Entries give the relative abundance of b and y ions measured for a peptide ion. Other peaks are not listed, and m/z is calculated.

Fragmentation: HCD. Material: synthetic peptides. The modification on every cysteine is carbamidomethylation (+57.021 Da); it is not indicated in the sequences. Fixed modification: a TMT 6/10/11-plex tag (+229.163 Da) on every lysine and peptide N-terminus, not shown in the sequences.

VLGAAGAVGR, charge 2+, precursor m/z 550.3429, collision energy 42
329.239   100.0 (b(1)+)
771.447   85.0 (y(9)+)
698.440   83.0 (b(6)+)
175.119   72.0 (y(1)+)
769.477   61.0 (b(7)+)
658.363   58.0 (y(8)+)
570.381   49.0 (b(4)+)
442.323   31.0 (b(2)+)
499.344   29.0 (b(3)+)
641.418   21.0 (b(5)+)
232.140   17.0 (y(2)+)
459.267   14.0 (y(5)+)
530.305   14.0 (y(6)+)
601.342   11.0 (y(7)+)
331.209   8.0 (y(3)+)
402.246   7.0 (y(4)+)
868.545   7.0 (b(8)+)

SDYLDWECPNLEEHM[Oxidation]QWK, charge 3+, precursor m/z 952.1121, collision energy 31
823.404   100.0 (b(5)+)
1138.525   74.1 (b(7)+)
1298.556   70.4 (b(8)+)
1009.483   55.6 (b(6)+)
690.414   40.7 (y(3)+)
376.276   33.3 (y(1)+)
562.355   33.3 (y(2)+)
778.890   25.9 (y(10)++)
432.229   22.2 (b(2)+)
837.449   22.2 (y(4)+)
487.758   18.5 (y(5)++)
708.377   14.8 (b(4)+)
974.508   14.8 (y(5)+)
1103.551   14.8 (y(6)+)
1232.593   14.8 (y(7)+)
1509.652   14.8 (b(10)+)
1751.778   11.1 (b(12)+)
595.292   7.4 (b(3)+)
858.905   7.4 (y(11)++)
923.427   7.4 (y(12)++)
1016.466   7.4 (y(13)++)
1082.961   7.4 (b(15)++)
1146.991   7.4 (b(16)++)
1556.773   7.4 (y(10)+)
1880.821   7.4 (b(13)+)
317.202   3.7 (b(1)+)
552.279   3.7 (y(6)++)
616.800   3.7 (y(7)++)
1622.736   3.7 (b(11)+)

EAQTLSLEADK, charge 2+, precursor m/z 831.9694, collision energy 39
376.276   100.0 (y(1)+)
359.213   56.0 (b(1)+)
558.308   45.0 (b(3)+)
659.356   40.0 (b(4)+)
430.250   36.0 (b(2)+)
562.340   31.0 (y(3)+)
891.498   27.0 (y(6)+)
859.472   26.0 (b(6)+)
772.440   25.0 (b(5)+)
691.382   19.0 (y(4)+)
491.303   18.0 (y(2)+)
1287.663   16.0 (b(10)+)
1101.599   14.0 (b(8)+)
804.466   13.0 (y(5)+)
1004.583   11.0 (y(7)+)
1304.726   10.0 (y(10)+)
972.556   9.0 (b(7)+)
1105.630   9.0 (y(8)+)
446.253   5.0 (y(6)++)
1172.636   5.0 (b(9)+)
1233.689   4.0 (y(9)+)

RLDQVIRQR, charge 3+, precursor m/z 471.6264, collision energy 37
307.695   100.0 (b(3)++)
175.119   66.0 (y(1)+)
400.248   50.0 (y(6)++)
614.382   39.0 (b(3)+)
619.880   27.0 (b(8)++)
799.490   14.0 (y(6)+)
371.724   13.0 (b(4)++)
555.851   13.0 (b(7)++)
303.178   11.0 (y(2)+)
421.258   10.0 (b(5)++)
193.639   8.0 (b(1)++)
572.363   8.0 (y(4)+)
742.441   7.0 (b(4)+)
386.271   6.0 (b(1)+)
477.800   6.0 (b(6)++)
514.304   6.0 (y(8)++)
457.762   4.0 (y(7)++)
459.279   4.0 (y(3)+)
499.355   4.0 (b(2)+)
954.593   4.0 (b(6)+)
230.143   3.0 (y(3)++)
286.685   3.0 (y(4)++)
336.219   3.0 (y(5)++)